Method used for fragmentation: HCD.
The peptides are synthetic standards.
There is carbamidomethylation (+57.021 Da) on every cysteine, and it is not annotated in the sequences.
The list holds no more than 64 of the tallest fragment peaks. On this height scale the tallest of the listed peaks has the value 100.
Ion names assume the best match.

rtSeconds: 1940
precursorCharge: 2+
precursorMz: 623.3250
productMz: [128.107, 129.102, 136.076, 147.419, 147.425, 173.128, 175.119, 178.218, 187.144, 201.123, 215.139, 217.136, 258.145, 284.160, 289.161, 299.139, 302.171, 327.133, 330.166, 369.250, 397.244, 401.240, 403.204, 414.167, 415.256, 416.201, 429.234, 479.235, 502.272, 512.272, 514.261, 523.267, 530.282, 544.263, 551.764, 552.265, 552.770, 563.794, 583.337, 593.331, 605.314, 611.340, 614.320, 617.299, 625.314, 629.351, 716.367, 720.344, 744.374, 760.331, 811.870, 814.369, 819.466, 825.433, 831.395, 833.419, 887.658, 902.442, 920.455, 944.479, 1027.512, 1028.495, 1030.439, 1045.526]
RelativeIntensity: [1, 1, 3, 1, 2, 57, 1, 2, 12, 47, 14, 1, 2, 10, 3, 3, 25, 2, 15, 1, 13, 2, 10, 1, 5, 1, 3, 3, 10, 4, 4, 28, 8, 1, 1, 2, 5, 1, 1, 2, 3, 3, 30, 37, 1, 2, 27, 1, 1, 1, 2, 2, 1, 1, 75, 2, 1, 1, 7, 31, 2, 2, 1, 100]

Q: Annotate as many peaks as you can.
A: 175.119 y1 +R, 289.161 y2 +N, 403.204 y3 +N, 502.272 y4 +V, 617.299 y5 +D, 716.367 y6 +V, 831.395 y7 +D, 416.201 y7^2+, 944.479 y8 +L, 1045.526 y9 +T, 523.267 y9^2+, 201.123 b2 +TV, 302.171 b3 +T, 415.256 b4 +L, 530.282 b5 +D, 629.351 b6 +V, 744.374 b7 +D, 814.369 y7-NH3, 1027.512 y9-H2O, 1028.495 y9-NH3, 514.261 y9-H2O^2+, 563.794 y10-H2O^2+, 284.160 b3-H2O, 397.244 b4-H2O, 512.272 b5-H2O, 611.340 b6-H2O, 825.433 b8-H2O, 173.128 a2, 614.320 p-H2O^2+, 187.144 int. TL-CO, 215.139 int. TL, 330.166 int. TLD, 429.234 int. VTLD

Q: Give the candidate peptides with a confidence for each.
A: TVTLDVDVNNR [confident]

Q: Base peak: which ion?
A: What appears at m/z 1045.526 is y9, namely the last 9 residues (TLDVDVNNR), charge 1+.